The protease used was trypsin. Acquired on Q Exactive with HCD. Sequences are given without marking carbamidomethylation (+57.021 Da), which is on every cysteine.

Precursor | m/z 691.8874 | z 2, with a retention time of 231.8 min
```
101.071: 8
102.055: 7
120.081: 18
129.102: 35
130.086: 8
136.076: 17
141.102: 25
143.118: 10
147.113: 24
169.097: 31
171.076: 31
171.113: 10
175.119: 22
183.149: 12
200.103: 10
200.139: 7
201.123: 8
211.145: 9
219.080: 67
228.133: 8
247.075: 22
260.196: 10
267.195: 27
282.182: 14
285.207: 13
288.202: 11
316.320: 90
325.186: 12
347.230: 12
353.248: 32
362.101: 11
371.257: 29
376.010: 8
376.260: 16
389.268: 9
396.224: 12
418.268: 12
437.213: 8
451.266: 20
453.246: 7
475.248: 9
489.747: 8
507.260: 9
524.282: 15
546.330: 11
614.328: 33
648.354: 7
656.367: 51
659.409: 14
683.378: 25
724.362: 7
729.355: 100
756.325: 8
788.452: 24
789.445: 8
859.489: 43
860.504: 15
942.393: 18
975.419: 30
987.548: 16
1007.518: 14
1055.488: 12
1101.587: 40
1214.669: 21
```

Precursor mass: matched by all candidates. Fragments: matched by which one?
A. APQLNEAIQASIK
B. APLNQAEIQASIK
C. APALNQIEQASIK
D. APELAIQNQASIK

Option B. Matched b and y ions stand at 12 for A, 17 for B, 9 for C and 9 for D.

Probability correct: 0.99
Fragment matches:
101.071 imm(Q)
102.055 imm(E)
129.102 y(1)-H2O
130.086 y(1)-NH3
141.102 a(2)
147.113 y(1)
169.097 b(2)
260.196 y(2)
282.182 b(3)
325.186 internal PLN
347.230 y(3)
396.224 b(4)
418.268 y(4)
453.246 internal PLNQ
507.260 b(5)-NH3
524.282 b(5)
546.330 y(5)
656.367 y(12)^2
659.409 y(6)
683.378 prec-NH3^2
724.362 b(7)
788.452 y(7)
859.489 y(8)
987.548 y(9)
1101.587 y(10)
1214.669 y(11)